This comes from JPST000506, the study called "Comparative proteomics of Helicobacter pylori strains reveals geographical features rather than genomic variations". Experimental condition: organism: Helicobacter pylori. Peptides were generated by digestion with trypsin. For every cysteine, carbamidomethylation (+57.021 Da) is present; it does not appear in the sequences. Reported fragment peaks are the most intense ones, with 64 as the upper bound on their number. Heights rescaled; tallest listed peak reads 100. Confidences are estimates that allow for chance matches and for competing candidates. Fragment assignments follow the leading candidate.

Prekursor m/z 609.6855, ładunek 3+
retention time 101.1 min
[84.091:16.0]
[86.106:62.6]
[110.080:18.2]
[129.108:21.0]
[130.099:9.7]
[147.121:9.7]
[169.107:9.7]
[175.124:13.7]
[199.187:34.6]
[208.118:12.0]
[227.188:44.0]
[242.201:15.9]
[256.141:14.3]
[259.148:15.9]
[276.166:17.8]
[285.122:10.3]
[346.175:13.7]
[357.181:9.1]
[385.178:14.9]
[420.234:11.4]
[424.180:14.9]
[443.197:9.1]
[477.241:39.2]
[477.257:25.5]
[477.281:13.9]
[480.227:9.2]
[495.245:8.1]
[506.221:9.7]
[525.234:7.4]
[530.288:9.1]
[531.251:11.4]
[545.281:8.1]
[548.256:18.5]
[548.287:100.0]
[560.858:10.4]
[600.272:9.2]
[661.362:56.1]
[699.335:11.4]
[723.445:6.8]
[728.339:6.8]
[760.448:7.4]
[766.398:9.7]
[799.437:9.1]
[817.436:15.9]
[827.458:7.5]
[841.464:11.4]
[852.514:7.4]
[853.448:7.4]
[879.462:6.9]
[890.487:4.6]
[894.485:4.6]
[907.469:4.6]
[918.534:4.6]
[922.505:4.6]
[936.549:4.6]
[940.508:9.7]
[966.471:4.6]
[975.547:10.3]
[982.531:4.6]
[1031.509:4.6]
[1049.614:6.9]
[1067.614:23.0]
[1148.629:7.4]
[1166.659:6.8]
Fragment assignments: y2 (276.166), y5 (477.241), y6 (548.287), y7 (661.362), b8 (852.514), b11 (1067.614), b12 (1166.659), y3-17 (346.175), y6-17 (531.251), y9-18 (799.437), b11-18 (1049.614)
Interpretation: ILLKPASEGTGVIAGGSTR
Confidence: 90%
Next best: -
Molecular formula: C79H139N23O26; Calculated monoisotopic mass: 1826.0262 Da; Precursor mass error: +4.7 ppm; Matched intensity: 31%; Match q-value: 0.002; Taxon: Helicobacter pylori; Precursor neutral mass: 1826.035 Da; Order not shown by the fragments: I1-E8, G9-G11, G15-S17, T18-R19